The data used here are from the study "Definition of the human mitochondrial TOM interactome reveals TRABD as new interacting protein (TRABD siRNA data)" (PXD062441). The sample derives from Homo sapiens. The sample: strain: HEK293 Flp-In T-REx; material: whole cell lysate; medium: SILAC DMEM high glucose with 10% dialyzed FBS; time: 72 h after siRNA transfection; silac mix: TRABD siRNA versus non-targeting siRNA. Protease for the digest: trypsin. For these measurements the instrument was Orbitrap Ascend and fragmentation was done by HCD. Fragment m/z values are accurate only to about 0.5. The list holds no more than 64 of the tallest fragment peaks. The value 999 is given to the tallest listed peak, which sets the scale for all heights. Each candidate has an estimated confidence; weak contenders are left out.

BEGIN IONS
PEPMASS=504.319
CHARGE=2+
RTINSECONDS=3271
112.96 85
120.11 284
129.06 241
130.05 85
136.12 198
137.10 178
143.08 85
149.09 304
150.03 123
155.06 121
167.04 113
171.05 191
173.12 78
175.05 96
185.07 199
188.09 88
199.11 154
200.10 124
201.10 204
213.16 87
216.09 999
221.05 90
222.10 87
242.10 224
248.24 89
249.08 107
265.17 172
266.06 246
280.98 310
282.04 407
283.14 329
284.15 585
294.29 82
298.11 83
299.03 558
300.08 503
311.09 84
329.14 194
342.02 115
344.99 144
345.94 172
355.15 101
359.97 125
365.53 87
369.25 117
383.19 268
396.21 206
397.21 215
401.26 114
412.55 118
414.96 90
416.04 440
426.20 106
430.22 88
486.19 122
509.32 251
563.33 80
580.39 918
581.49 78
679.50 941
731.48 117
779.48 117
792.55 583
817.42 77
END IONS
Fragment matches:
155.06: y1
396.21: y3
509.32: y4
580.39: y5
679.50: y6
792.55: y7
216.09: b2
329.14: b3
265.17: y2-H2O
563.33: y5-NH3
199.11: b2-NH3
311.09: b3-H2O
188.09: a2
581.49: y5 13C
Ranking: {"TNIVALLQK[Label:13C(6)15N(2)]": "very high, 99%"}
Calculated monoisotopic mass: 1006.6266 Da
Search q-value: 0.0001
Protein match: ATPase MORC2 (MORC2, Q9Y6X9)
Protein positions: 999-1007
Protein's organism: Homo sapiens
Neutral mass: 1006.623 Da